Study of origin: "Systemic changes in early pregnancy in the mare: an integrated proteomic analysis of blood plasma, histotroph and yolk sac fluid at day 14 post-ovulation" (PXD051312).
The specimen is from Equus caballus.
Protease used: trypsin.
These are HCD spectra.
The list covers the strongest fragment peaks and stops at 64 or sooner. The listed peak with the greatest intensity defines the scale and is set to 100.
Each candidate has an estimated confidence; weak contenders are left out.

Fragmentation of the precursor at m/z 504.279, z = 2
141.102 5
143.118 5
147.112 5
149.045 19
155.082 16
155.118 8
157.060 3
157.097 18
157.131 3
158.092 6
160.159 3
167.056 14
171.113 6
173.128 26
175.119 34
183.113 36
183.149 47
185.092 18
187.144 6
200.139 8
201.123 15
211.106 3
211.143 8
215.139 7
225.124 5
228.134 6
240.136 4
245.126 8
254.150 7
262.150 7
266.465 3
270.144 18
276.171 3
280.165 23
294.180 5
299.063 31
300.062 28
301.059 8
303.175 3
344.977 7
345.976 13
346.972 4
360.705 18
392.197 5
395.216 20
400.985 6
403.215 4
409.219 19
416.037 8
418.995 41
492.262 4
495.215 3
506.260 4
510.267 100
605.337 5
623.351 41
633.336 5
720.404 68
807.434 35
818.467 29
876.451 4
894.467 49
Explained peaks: y1 +R (175.12); y2 +S (262.15); y3 +F (409.22); y4 +T (510.27); y5 +I (623.35); y6 +P (720.40); y6^2 (360.71); y7 +S (807.43); y8 +S (894.47); b2 +LS (201.12); y1-NH3 (158.09); y2-NH3 (245.13); y3-NH3 (392.20); y5-H2O (605.34); y5-H2O^2 (303.18); y7-H2O^2 (395.22); y8-H2O (876.45); b2-H2O (183.11); b3-H2O (270.14); a2 (173.13); int. SP-CO (157.10); int. PI-CO (183.15); int. SP (185.09); int. IT-CO (187.14); int. PI (211.14); int. IT (215.14)
Best hit: LSSPITFSR
Certainty: 99%
Could also be: none
Molecular formula: C45H74N12O14
Explained intensity: 64%
Cleavages seen: 8 of 8
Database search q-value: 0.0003
Taxon: Equus caballus